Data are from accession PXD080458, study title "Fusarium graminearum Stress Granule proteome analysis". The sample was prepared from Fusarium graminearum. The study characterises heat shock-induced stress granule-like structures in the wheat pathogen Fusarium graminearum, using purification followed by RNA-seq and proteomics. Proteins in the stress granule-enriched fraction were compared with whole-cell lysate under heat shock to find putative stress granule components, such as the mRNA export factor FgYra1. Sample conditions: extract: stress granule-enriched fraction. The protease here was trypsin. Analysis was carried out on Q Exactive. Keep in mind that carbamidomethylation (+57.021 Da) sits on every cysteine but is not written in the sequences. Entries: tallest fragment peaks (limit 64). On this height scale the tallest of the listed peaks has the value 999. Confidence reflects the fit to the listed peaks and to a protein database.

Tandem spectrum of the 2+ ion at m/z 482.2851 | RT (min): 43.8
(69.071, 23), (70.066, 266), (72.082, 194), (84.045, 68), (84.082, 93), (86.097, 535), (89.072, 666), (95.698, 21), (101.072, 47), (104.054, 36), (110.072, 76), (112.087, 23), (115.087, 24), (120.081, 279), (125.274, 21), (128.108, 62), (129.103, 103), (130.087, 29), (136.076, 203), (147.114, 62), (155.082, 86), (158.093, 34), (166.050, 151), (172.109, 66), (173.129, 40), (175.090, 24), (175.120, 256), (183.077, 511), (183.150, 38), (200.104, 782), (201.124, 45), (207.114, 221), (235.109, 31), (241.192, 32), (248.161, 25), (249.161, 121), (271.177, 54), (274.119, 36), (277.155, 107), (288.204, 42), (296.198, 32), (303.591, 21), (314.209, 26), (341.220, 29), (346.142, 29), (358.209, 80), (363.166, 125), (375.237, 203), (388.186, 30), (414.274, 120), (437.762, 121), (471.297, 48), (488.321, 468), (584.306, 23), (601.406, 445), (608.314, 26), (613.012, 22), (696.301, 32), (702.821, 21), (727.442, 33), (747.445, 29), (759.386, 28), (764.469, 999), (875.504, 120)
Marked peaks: {"y6": 764.469, "b2": 200.104, "imm L/I": 86.097, "b2-NH3": 183.077, "y4": 488.321, "y5": 601.406, "y1": 175.120, "imm Y": 136.076, "y3": 375.237, "b3": 363.166, "y7-H2O(2+)": 437.762, "int(YL-CO)": 249.161, "y7-NH3": 875.504, "int(YL)": 277.155, "y3-NH3": 358.209, "imm Q-NH3": 84.045, "a2": 172.109, "y2-NH3": 271.177, "y4-NH3": 471.297, "imm Q": 101.072, "int(LS)": 201.124, "y2": 288.204, "int(LS-CO)": 173.129, "y1-NH3": 158.093, "int(LLS-H2O)": 296.198, "y6-NH3": 747.445, "b3-NH3": 346.142, "int(LLS)": 314.209, "imm R-NH3": 112.087}
Peptide: AQYLLSLR - 0.99
Modified residues: none
Elemental formula: C44H74N12O12
Monoisotopic mass: 962.5549 Da
Error: +0.8 ppm
Bond coverage: 6 of 7
Protein's organism: Gibberella zeae